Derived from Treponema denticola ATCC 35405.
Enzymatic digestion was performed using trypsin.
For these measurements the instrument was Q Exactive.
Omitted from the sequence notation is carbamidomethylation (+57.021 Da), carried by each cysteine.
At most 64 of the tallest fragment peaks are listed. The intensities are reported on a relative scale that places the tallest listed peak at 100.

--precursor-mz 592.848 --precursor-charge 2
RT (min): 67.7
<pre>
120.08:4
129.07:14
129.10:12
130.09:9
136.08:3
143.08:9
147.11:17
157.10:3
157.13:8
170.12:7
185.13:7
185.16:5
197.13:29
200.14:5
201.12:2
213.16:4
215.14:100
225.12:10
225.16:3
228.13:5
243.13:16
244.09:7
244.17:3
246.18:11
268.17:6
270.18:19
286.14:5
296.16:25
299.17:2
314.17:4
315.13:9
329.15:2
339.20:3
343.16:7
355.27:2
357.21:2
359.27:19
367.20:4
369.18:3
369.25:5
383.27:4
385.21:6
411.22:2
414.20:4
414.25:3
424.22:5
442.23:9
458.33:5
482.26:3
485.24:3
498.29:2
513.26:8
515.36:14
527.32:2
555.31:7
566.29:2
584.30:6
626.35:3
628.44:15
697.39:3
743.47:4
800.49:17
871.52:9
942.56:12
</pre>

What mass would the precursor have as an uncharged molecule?
(m/z − 1.00728) × 2 = 1183.681 Da.

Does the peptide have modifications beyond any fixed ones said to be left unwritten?
No, none to report.

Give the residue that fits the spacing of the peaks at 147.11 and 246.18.
With a residue mass of 99.07, valine (V) matches the gap of 99.07.

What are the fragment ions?
147.11 = y1; 246.18 = y2; 359.27 = y3; 458.33 = y4; 515.36 = y5; 628.44 = y6; 743.47 = y7; 800.49 = y8; 871.52 = y9; 942.56 = y10; 243.13 = b2; 314.17 = b3; 385.21 = b4; 442.23 = b5; 129.10 = y1-H2O; 130.09 = y1-NH3; 225.12 = b2-H2O; 296.16 = b3-H2O; 367.20 = b4-H2O; 424.22 = b5-H2O; 215.14 = a2; 357.21 = a4; 129.07 = internal AG; 143.08 = internal AA; 157.10 = internal GV; 157.13 = internal IA-CO; 185.13 = internal IA; 185.16 = internal VL-CO; 213.16 = internal VL; 244.09 = internal AGD; 270.18 = internal IGV; 286.14 = internal GDI; 315.13 = internal AAGD; 343.16 = internal GDIG; 369.25 = internal GVLV; 383.27 = internal IGVL

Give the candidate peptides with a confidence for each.
EIAAGDIGVLVK
Estimated probability: 99%

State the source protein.
Elongation factor G (TDE_0947, Q73P52), residues 360 to 371.

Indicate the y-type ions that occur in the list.
y1, y2, y3, y4, y5, y6, y7, y8, y9 and y10.

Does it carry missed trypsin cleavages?
No site was missed.